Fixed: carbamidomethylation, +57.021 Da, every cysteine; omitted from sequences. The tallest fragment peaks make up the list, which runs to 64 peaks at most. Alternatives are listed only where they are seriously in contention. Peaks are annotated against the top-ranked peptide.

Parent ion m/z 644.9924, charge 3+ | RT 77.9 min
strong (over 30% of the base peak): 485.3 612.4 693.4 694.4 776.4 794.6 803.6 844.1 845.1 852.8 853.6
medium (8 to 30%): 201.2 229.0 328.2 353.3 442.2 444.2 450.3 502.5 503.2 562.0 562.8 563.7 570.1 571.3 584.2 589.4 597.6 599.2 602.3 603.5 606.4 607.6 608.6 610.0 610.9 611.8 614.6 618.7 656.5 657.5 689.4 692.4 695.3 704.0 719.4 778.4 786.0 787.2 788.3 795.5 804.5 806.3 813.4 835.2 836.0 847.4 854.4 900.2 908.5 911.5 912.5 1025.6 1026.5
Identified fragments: 450.3 = y4 | 693.4 = y7 +AGD | 908.5 = y9 +NT | 803.6 = y15²⁺ | 852.8 = y16²⁺ +V | 328.2 = b3 +VEV | 911.5 = b8 | 1025.6 = b9 +N | 776.4 = y8-H2O | 844.1 = y16-H2O²⁺ | 656.5 = b12²⁺ or y13-H2O²⁺ | 794.6 = y8 or y15-H2O²⁺ | 694.4 = y7 isotope | 912.5 = b8 isotope | 1026.5 = b9 isotope
Proposed peptides: {"VEVFEHAVNNTAGDDLAK[+4.0251]": "90%"}
PTMs: a SILAC label on K18
Molecular formula: C83H125[2H]4N23O30
Explained intensity: 40%
Source protein: Serine/threonine-protein kinase mTOR (MTOR, P42345)
Protein's organism: Homo sapiens

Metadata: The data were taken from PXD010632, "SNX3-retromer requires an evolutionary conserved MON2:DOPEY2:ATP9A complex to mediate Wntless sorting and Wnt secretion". Sample from Homo sapiens. The sample: strain: RPE-1; material: cell lysate; extract: GFP nanotrap immunoprecipitation; silac channels: GFP (light), GFP-SNX3 (medium), GFP-SNX12 (heavy). The protease here was trypsin. Which instrument and fragmentation? LTQ Orbitrap Velos and CID. Low-resolution MS/MS; allow 0.5 m/z on fragment masses.